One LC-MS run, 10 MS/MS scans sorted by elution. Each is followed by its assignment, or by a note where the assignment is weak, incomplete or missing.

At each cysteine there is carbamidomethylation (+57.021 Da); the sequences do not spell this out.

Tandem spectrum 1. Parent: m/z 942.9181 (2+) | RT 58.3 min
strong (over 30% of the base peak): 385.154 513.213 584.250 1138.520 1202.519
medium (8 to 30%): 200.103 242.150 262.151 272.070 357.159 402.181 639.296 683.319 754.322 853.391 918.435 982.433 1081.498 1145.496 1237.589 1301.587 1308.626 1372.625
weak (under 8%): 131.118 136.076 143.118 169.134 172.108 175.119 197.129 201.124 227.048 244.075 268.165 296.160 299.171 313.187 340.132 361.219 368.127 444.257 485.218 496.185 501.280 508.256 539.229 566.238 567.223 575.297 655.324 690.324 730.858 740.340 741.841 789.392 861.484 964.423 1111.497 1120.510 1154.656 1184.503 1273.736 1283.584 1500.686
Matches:
* CQ[Ammonia-loss]LQAVGYEVDMM[Oxidation]VSR, probability 75%
* other, probability 25%
Peaks accounted for: 175.12 [y1], 262.15 [y2], 361.22 [y3], 508.26 [y4], 639.30 [y5], 754.32 [y6], 853.39 [y7], 982.43 [y8], 1145.50 [y9], 1202.52 [y10], 1301.59 [y11], 1372.63 [y12], 1500.69 [y13], 272.07 [b2], 385.15 [b3], 513.21 [b4], 584.25 [b5], 683.32 [b6], 740.34 [b7], 444.26 [y4-CH4SO], 575.30 [y5-CH4SO], 690.32 [y6-CH4SO], 789.39 [y7-CH4SO], 918.44 [y8-CH4SO], 964.42 [y8-H2O], 1081.50 [y9-CH4SO], 1138.52 [y10-CH4SO], 1184.50 [y10-H2O], 1237.59 [y11-CH4SO], 1283.58 [y11-H2O], 1308.63 [y12-CH4SO], 741.84 [y13-H2O++], 368.13 [b3-NH3], 496.19 [b4-NH3], 566.24 [b5-H2O], 567.22 [b5-NH3], 244.08 [a2], 357.16 [a3], 485.22 [a4], 655.32 [a6], 172.11 [int(QA-CO)], 200.10 [int(QA)], 242.15 [int(LQ)], 299.17 [int(QAV)], 313.19 [int(LQA)], 136.08 [imm(Y)]

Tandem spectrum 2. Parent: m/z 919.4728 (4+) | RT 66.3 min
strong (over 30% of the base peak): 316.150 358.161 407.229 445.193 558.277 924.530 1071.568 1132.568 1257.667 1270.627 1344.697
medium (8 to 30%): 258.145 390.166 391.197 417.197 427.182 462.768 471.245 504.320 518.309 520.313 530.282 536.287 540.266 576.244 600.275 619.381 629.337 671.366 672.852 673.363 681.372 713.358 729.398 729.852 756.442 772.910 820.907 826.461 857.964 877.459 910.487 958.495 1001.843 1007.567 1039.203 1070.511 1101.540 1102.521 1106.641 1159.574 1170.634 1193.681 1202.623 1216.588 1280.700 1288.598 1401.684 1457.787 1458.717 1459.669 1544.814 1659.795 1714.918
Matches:
* SLDEILEQDARPYEWLGLSLSSVM[Oxidation]PAHVIYPK with an M+2 precursor, probability 99%
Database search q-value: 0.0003
Order not shown by the fragments: S1-D3, Q8-D9, A10-R11, P12-E14, W15-L16, G17-L18, P25-A26, Y30-K32
Peaks accounted for: 407.23 [y3], 520.31 [y4], 619.38 [y5], 756.44 [y6], 924.53 [y8], 462.77 [y8++], 1071.57 [y9], 536.29 [y9++], 1170.63 [y10], 1257.67 [y11], 629.34 [y11++], 1344.70 [y12], 672.85 [y12++], 1457.79 [y13], 729.40 [y13++], 1544.81 [y14], 772.91 [y14++], 1714.92 [y16], 857.96 [y16++], 877.46 [y23+++], 958.50 [y25+++], 1039.20 [y27+++], 316.15 [b3], 445.19 [b4], 558.28 [b5], 671.37 [b6], 1270.63 [b11], 1659.80 [b14], 1007.57 [y9-CH4SO], 1106.64 [y10-CH4SO], 1280.70 [y12-CH4SO], 427.18 [b4-H2O], 540.27 [b5-H2O], 417.20 [a4], 530.28 [a5], 258.15 [int(GLS)], 358.16 [int(LDE)], 390.17 [int(PYE)], 471.25 [int(LDEI)], 518.31 [int(PAHVI)], 576.24 [int(PYEW)], 681.37 [int(PAHVIY)]

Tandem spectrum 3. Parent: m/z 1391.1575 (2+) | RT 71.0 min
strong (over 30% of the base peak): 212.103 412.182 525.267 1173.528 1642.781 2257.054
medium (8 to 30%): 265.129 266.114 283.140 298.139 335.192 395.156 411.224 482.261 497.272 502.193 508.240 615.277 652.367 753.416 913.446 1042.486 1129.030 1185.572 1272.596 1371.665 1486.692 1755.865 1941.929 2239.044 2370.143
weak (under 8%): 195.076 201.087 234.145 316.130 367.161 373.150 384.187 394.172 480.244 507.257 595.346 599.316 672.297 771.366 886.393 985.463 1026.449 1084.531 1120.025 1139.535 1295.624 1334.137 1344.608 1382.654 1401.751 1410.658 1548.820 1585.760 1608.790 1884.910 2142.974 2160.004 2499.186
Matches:
* NPAELPW[Dioxidation]GELGVDVVMECTGLFTSK, probability 90%
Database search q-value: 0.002
Order not shown by the fragments: S24-K25
Peaks accounted for: 234.15 [y2], 335.19 [y3], 482.26 [y4], 595.35 [y5], 652.37 [y6], 753.42 [y7], 913.45 [y8], 1042.49 [y9], 1173.53 [y10], 1272.60 [y11], 1371.67 [y12], 1486.69 [y13], 1585.76 [y14], 1642.78 [y15], 1755.87 [y16], 1884.91 [y17], 1941.93 [y18], 2160.00 [y19], 2257.05 [y20], 1129.03 [y20++], 2370.14 [y21], 1185.57 [y21++], 2499.19 [y22], 1334.14 [y24++], 212.10 [b2], 283.14 [b3], 412.18 [b4], 525.27 [b5], 1026.45 [b9], 1139.54 [b10], 1295.62 [b12], 1410.66 [b13], 1608.79 [b15], 2142.97 [y19-NH3], 2239.04 [y20-H2O], 1120.03 [y20-H2O++], 195.08 [b2-NH3], 265.13 [b3-H2O], 266.11 [b3-NH3], 394.17 [b4-H2O], 395.16 [b4-NH3], 507.26 [b5-H2O], 508.24 [b5-NH3], 384.19 [a4], 497.27 [a5], 1382.65 [p-NH3++], 201.09 [int(AE)], 298.14 [int(PAE)], 316.13 [int(PW[Dioxidation])], 373.15 [int(PW[Dioxidation]G)], 411.22 [int(PAEL)], 502.19 [int(PW[Dioxidation]GE)], 615.28 [int(PW[Dioxidation]GEL)], 672.30 [int(PW[Dioxidation]GELG)]

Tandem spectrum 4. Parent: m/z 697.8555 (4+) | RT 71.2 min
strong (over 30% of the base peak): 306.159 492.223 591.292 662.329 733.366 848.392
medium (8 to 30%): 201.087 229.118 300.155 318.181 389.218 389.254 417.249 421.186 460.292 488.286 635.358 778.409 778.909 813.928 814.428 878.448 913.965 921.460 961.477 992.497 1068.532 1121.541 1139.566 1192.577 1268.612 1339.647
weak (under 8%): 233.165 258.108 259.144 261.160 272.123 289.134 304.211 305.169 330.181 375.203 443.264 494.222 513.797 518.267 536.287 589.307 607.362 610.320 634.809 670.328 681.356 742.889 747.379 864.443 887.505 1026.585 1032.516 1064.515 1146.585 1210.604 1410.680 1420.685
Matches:
* VGFLAFGSMVHPALGAAEALDAAVADMR with an M+1 precursor, probability 99%
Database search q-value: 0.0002
Order not shown by the fragments: V1-L4, G7-H11, P12-G15, M27-R28
Peaks accounted for: 306.16 [y2], 421.19 [y3], 492.22 [y4], 591.29 [y5], 662.33 [y6], 733.37 [y7], 848.39 [y8], 961.48 [y9], 1032.52 [y10], 417.25 [b4], 488.29 [b5], 635.36 [b6], 1146.59 [b11], 742.89 [b15++], 778.41 [b16++], 813.93 [b17++], 878.45 [b18++], 913.97 [b19++], 289.13 [y2-NH3], 389.25 [a4], 460.29 [a5], 607.36 [a6], 201.09 [int(AE)], 229.12 [int(LD)], 233.17 [int(FL-CO)], 258.11 [int(DAA)], 261.16 [int(FL)], 272.12 [int(AAE)], 300.16 [int(ALD)], 318.18 [int(GFL)], 389.22 [int(GFLA)], 778.91 [b16++ isotope], 814.43 [b17++ isotope]

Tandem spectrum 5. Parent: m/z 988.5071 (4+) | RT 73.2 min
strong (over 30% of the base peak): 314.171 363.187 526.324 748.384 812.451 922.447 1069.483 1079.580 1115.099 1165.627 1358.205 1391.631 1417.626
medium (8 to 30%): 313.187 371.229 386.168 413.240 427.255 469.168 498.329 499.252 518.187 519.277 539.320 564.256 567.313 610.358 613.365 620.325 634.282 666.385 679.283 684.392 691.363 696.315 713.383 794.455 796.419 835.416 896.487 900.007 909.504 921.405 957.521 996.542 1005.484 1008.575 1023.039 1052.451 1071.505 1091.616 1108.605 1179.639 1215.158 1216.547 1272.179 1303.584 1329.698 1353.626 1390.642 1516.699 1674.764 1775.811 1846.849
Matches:
* IAELVSAQPVTIQAADLAQALATGTVNSFM[Oxidation]SSGATGVDTK with an M+1 precursor, probability 95%
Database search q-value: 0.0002
Order not shown by the fragments: I1-E3, S6-A7, T11-L21, G24-T25, G36-V37, D38-K40
Peaks accounted for: 363.19 [y3], 519.28 [y5], 620.33 [y6], 691.36 [y7], 748.38 [y8], 835.42 [y9], 922.45 [y10], 1069.48 [y11], 1216.55 [y12], 1303.58 [y13], 1417.63 [y14], 1516.70 [y15], 1674.76 [y17], 1775.81 [y18], 1846.85 [y19], 314.17 [b3], 427.26 [b4], 526.32 [b5], 684.39 [b7], 812.45 [b8], 909.50 [b9], 1008.58 [b10], 1005.48 [y11-CH4SO], 1052.45 [y11-NH3], 1353.63 [y14-CH4SO], 1071.51 [y22-NH3++], 666.39 [b7-H2O], 1091.62 [b11-H2O], 498.33 [a5], 313.19 [int(IQA)], 371.23 [int(LVSA)], 386.17 [int(QAAD)], 413.24 [int(AELV)], 539.32 [int(PVTIQ)], 610.36 [int(PVTIQA)]

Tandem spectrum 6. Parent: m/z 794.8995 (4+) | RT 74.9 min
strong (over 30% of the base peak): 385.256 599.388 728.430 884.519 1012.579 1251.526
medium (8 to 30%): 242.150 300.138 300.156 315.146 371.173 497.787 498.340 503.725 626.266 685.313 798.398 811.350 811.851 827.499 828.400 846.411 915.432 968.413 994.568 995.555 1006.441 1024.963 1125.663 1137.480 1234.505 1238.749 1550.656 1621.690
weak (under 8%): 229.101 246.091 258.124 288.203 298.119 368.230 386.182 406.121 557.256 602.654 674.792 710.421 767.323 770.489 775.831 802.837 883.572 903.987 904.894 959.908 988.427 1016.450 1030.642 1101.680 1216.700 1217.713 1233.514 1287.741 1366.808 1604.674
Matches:
* EGLRDFGACMNPMAAWQLLQGVETLPLR with an M+3 precursor, probability 99%
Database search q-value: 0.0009
Order not shown by the fragments: E1-L3, R4-A8, M13-A14, L27-R28
Peaks accounted for: 288.20 [y2], 385.26 [y3], 498.34 [y4], 599.39 [y5], 728.43 [y6], 827.50 [y7], 884.52 [y8], 1012.58 [y9], 1125.66 [y10], 1238.75 [y11], 1366.81 [y12], 300.16 [b3], 846.41 [b8], 1006.44 [b9], 503.73 [b9++], 1137.48 [b10], 1251.53 [b11], 626.27 [b11++], 674.79 [b12++], 1550.66 [b14], 775.83 [b14++], 1621.69 [b15], 811.35 [b15++], 968.41 [b17++], 1024.96 [b18++], 368.23 [y3-NH3], 710.42 [y6-H2O], 994.57 [y9-H2O], 995.56 [y9-NH3], 497.79 [y9-H2O++], 828.40 [b8-H2O], 988.43 [b9-H2O], 1233.51 [b11-H2O], 1234.51 [b11-NH3], 767.32 [b14-NH3++], 1604.67 [b15-NH3], 802.84 [b15-NH3++], 959.91 [b17-NH3++], 1016.45 [b18-NH3++], 229.10 [int(PM)], 242.15 [int(QL)], 246.09 [int(MN)], 258.12 [int(AW)], 300.14 [int(PMA)], 315.15 [int(WQ)], 371.17 [int(PMAA)], 386.18 [int(AWQ)], 406.12 [int(CMN)], 557.26 [int(PMAAW)], 685.31 [int(PMAAWQ)], 811.85 [b15++ isotope]

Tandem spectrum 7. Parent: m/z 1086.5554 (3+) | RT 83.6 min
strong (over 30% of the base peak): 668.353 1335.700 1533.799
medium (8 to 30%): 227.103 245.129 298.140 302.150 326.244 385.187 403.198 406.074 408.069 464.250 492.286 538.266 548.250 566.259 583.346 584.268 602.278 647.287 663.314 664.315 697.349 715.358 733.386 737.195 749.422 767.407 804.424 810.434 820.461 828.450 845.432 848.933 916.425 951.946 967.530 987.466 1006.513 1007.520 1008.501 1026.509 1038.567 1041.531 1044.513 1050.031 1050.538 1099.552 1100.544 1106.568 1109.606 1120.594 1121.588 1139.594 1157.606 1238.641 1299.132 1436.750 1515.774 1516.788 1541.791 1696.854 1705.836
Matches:
* GN[Deamidated]QTSLLLTDLPFGTYPTPEAAFASAVTLMK with an M+2 precursor, probability 75%
* GNQ[Deamidated]TSLLLTDLPFGTYPTPEAAFASAVTLMK with an M+2 precursor, probability 15%
Peaks accounted for (top candidate): 492.29 [y4], 749.42 [y7], 820.46 [y8], 967.53 [y9], 1038.57 [y10], 1109.61 [y11], 1238.64 [y12], 1335.70 [y13], 668.35 [y13++], 1436.75 [y14], 1533.80 [y15], 767.41 [y15++], 1696.85 [y16], 848.93 [y16++], 1050.03 [y20++], 1106.57 [y21++], 602.28 [b6], 715.36 [b7], 828.45 [b8], 1044.51 [b10], 1157.61 [b11], 1515.77 [y15-H2O], 1516.79 [y15-NH3], 1041.53 [y20-NH3++], 584.27 [b6-H2O], 697.35 [b7-H2O], 810.43 [b8-H2O], 1026.51 [b10-H2O], 1139.59 [b11-H2O], 1541.79 [b15-H2O], 1705.84 [b16-NH3], 227.10 [int(PE)], 245.13 [int(PF)], 298.14 [int(PEA)], 302.15 [int(PFG)], 403.20 [int(PFGT)], 566.26 [int(PFGTY)], 663.31 [int(PFGTYP)], 664.32 [int(PFGTYP) isotope], 1050.54 [y20++ isotope]

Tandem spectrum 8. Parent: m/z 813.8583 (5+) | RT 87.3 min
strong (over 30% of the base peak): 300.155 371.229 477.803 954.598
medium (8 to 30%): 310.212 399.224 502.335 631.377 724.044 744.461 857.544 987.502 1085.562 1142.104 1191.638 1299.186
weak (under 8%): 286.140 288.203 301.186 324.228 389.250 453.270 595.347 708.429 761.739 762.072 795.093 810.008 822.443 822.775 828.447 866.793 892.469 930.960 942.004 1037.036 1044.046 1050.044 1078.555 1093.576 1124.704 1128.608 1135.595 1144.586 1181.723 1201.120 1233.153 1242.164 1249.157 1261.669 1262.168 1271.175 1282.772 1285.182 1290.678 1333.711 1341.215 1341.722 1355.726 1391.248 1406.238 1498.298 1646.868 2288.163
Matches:
* LADVPVIPVLEFHSVDEALHVSEALVTGGLPLLEITLR with an M+3 precursor, probability 90%
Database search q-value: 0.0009
Order not shown by the fragments: L1-D3, P5-V6, P8-E23, A24-L25, L37-R38
Peaks accounted for: 288.20 [y2], 389.25 [y3], 502.34 [y4], 631.38 [y5], 744.46 [y6], 857.54 [y7], 954.60 [y8], 477.80 [y8++], 1124.70 [y10], 1181.72 [y11], 1282.77 [y12], 300.16 [b3], 399.22 [b4], 595.35 [b6], 708.43 [b7], 1249.16 [b23++], 1341.22 [b25++], 1498.30 [b29++], 371.23 [a4], 286.14 [int(ADV)], 310.21 [int(PVI)], 324.23 [int(LPL)], 453.27 [int(PLLE)], 1341.72 [b25++ isotope]

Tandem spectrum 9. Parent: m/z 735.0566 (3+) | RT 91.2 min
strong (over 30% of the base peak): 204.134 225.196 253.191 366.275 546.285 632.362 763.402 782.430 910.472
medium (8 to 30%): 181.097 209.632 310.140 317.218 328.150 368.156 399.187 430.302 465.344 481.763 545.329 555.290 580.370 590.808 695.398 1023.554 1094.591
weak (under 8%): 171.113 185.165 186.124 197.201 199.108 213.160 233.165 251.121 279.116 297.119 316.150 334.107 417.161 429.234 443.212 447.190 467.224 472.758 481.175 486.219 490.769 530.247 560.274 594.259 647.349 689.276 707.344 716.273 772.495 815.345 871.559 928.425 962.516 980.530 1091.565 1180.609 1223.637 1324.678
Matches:
* [Delta:H(2)C(2)]-ILIVDDSPTEALFMSDLLGK, probability 90%
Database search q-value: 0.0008
Order not shown by the fragments: I1-L2, G19-K20
Peaks accounted for: 204.13 [y2], 317.22 [y3], 430.30 [y4], 545.33 [y5], 632.36 [y6], 763.40 [y7], 910.47 [y8], 1023.55 [y9], 1094.59 [y10], 1223.64 [y11], 1324.68 [y12], 253.19 [b2], 366.28 [b3], 465.34 [b4], 580.37 [b5], 695.40 [b6], 782.43 [b7], 980.53 [b9], 1180.61 [b11], 186.12 [y2-H2O], 962.52 [b9-H2O], 1091.57 [b10-H2O], 225.20 [a2], 171.11 [int(LG)], 181.10 [int(PT-H2O)], 185.17 [int(IV-CO)], 199.11 [int(PT)], 213.16 [int(IV)], 251.12 [int(FM-CO)], 279.12 [int(FM)], 310.14 [int(PTE-H2O)], 316.15 [int(SDL)], 328.15 [int(PTE)], 334.11 [int(MSD)], 399.19 [int(PTEA)], 417.16 [int(VDDS)], 429.23 [int(SDLL)], 443.21 [int(IVDD)], 447.19 [int(MSDL)], 481.18 [int(FMSD)]

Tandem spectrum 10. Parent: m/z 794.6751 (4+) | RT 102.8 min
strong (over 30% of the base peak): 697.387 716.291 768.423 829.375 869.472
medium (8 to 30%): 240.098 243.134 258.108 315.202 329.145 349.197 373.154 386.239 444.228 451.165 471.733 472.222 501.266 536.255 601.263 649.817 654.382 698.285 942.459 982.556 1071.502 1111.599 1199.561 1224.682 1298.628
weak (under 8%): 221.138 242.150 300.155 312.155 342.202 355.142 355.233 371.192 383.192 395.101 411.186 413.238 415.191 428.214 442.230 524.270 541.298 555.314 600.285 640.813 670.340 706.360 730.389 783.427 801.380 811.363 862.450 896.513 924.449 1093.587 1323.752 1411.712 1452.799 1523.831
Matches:
* [Delta:H(2)C(2)]-MGTGVEDLLEQVLLQAEVLELTAPVDAPAK, probability 25%
* other, probability 75%
Peaks accounted for: 315.20 [y3], 386.24 [y4], 501.27 [y5], 697.39 [y7], 349.20 [y7++], 768.42 [y8], 869.47 [y9], 982.56 [y10], 1111.60 [y11], 1224.68 [y12], 1323.75 [y13], 1452.80 [y14], 1523.83 [y15], 373.15 [b4], 472.22 [b5], 601.26 [b6], 716.29 [b7], 829.38 [b8], 942.46 [b9], 1071.50 [b10], 1199.56 [b11], 1298.63 [b12], 1411.71 [b13], 1093.59 [y11-H2O], 355.14 [b4-H2O], 698.29 [b7-H2O], 811.36 [b8-H2O], 924.45 [b9-H2O], 444.23 [a5], 801.38 [a8], 240.10 [int(EQ-H2O)], 242.15 [int(LQ)], 243.13 [int(LE)], 258.11 [int(EQ)], 300.16 [int(AEV)], 312.16 [int(PVD)], 329.15 [int(QAE)], 342.20 [int(DLL)], 355.23 [int(LLQ)], 371.19 [int(LEQ)], 383.19 [int(APVD)], 413.24 [int(AEVL)], 428.21 [int(QAEV)], 442.23 [int(LQAE)]

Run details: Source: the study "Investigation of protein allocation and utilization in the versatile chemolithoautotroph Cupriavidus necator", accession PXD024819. The sample material stems from Cupriavidus necator H16. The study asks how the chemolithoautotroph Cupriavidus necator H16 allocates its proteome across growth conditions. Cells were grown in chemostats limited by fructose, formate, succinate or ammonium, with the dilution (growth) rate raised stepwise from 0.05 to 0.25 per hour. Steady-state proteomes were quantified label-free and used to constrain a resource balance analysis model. Conditions of this sample: strain: H16 (DSM 428); genome: GCA_000009285.2; material: whole cells; setting: chemostat steady state; medium: minimal medium, ammonium limitation (fructose carbon source); dilution rate: 0.25 per hour. Digestion was done with trypsin. Acquisition: HCD on Q Exactive HF.